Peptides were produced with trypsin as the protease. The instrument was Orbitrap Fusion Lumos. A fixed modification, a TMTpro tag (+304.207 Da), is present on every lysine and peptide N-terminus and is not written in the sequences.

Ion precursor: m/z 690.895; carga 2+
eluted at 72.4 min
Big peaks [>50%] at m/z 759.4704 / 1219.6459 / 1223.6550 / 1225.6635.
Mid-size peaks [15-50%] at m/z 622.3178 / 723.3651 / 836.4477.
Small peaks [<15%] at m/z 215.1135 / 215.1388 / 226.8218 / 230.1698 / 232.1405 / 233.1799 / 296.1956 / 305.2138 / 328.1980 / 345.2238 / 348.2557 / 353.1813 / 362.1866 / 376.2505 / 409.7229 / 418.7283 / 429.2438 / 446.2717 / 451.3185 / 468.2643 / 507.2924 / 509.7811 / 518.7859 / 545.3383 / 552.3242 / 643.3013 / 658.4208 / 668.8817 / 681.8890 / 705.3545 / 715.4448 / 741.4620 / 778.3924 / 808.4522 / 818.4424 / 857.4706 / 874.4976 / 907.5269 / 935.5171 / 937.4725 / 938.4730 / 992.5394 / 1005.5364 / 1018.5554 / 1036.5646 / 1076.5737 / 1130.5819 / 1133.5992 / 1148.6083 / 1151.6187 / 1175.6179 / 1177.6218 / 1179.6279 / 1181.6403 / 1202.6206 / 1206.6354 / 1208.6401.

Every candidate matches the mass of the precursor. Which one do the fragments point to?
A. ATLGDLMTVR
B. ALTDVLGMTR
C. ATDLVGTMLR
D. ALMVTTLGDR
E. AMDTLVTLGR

Pick E, AMDTLVTLGR.

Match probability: 0.99
Marked peaks: 215.11 -> y2-NH3, 232.14 -> y2, 305.21 -> tag ion, 328.20 -> y3-NH3, 345.22 -> y3, 348.26 -> a1, 376.25 -> b1, 429.24 -> y4-NH3, 446.27 -> y4, 507.29 -> b2, 545.34 -> y5, 622.32 -> b3, 658.42 -> y6, 681.89 -> precursor-H2O²⁺, 705.35 -> b4-H2O, 723.37 -> b4, 741.46 -> y7-H2O, 759.47 -> y7, 808.45 -> a5, 818.44 -> b5-H2O, 836.45 -> b5, 857.47 -> y8-NH3, 874.50 -> y8, 907.53 -> a6, 935.52 -> b6, 1005.54 -> y9, 1018.56 -> b7-H2O, 1036.56 -> b7